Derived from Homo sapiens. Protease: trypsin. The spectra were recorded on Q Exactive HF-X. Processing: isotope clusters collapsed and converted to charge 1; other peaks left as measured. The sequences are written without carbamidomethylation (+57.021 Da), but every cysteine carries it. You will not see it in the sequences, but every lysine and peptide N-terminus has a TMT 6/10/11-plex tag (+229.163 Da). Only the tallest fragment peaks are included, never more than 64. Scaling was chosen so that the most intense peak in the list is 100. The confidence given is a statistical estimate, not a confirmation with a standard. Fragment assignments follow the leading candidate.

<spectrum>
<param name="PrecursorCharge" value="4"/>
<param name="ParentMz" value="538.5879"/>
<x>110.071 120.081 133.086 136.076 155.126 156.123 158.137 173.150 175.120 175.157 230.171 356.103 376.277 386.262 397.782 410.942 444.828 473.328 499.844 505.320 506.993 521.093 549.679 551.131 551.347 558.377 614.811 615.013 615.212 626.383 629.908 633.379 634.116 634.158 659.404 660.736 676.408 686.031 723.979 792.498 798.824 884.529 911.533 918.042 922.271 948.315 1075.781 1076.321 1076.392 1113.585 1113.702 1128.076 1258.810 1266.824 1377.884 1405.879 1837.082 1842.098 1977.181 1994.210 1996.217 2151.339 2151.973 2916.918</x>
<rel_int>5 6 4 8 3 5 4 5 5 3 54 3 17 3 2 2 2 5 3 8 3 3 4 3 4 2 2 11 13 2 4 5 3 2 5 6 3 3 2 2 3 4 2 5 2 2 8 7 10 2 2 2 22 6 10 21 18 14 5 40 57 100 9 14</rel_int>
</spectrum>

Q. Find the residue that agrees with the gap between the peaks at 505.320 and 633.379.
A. The spacing comes out at 128.059. That corresponds to glutamine (Q), residue mass 128.059.

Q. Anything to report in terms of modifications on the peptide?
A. No, none to report.

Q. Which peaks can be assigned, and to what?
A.
* 2151.34 = prec
* 230.17 = intact tag
* 1258.81 = b5
* 1405.88 = b6
* 376.28 = y1
* 1377.88 = a6
* 505.32 = y2
* 120.08 = imm. F
* 633.38 = y3
* 549.68 = b8+++
* 629.91 = b5++
* 506.99 = b7+++

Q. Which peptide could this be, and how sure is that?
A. AKNKEFLQEK
Probability correct: 0.99

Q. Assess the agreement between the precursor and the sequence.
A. The expected m/z is 538.5881, making the error -0.5 ppm.